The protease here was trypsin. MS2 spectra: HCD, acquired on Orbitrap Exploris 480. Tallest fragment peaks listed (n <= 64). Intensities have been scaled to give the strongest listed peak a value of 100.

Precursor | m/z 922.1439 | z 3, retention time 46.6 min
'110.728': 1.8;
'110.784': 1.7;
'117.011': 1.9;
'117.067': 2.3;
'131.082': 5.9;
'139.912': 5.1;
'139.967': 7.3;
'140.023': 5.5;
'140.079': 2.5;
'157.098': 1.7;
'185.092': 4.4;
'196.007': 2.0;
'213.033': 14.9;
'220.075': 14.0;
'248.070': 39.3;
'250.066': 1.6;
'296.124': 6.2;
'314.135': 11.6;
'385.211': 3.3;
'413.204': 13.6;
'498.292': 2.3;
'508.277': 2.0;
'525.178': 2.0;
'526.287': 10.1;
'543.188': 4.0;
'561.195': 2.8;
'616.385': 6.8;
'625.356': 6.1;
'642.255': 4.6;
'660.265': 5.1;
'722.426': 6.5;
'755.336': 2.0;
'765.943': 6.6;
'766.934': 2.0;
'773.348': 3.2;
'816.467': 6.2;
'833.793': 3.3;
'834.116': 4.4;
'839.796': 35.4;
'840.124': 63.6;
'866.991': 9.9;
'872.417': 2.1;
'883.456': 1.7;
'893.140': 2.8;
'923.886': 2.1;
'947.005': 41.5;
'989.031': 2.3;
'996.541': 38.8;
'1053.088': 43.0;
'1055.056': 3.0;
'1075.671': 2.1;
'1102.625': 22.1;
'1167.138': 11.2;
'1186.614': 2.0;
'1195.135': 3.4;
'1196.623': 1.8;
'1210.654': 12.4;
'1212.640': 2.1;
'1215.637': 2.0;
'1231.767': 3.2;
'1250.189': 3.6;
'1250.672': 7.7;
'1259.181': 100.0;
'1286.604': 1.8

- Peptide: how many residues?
  Its length is 25 residues.

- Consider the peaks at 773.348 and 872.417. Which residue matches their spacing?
  The distance between the peaks is 99.069, which fits the residue mass of valine (V), 99.068.

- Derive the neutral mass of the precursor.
  It comes to 2763.410 Da, via (m/z − 1.00728) × 3.

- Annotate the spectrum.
  1075.671 is y10, 1231.767 is y11, 616.385 is y11^2+, 722.426 is y13^2+, 765.943 is y14^2+, 816.467 is y15^2+, 866.991 is y16^2+, 947.005 is y17^2+, 996.541 is y18^2+, 1053.088 is y19^2+, 1102.625 is y20^2+, 1167.138 is y21^2+, 1210.654 is y22^2+, 1259.181 is y23^2+, 248.070 is b2, 561.195 is b5, 660.265 is b6, 773.348 is b7, 872.417 is b8, 1250.672 is y23-NH3^2+, 543.188 is b5-H2O, 642.255 is b6-H2O, 755.336 is b7-H2O, 220.075 is a2, 157.098 is PS-CO internal, 185.092 is PS internal, 296.124 is PSE-H2O internal, 314.135 is PSE internal, 413.204 is PSEV internal, 526.287 is PSEVL internal, 625.356 is PSEVLV internal

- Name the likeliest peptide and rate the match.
  1. SC[Carbamidomethyl]PSEVLVC[Carbamidomethyl]TTSPDRPGPPTRPLIK: 99%

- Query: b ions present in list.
  b2, b5, b6, b7 and b8.

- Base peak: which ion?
  The peak at m/z 1259.181 is y23^2+: the last 23 residues (PSEVLVCTTSPDRPGPPTRPLIK), charge 2+.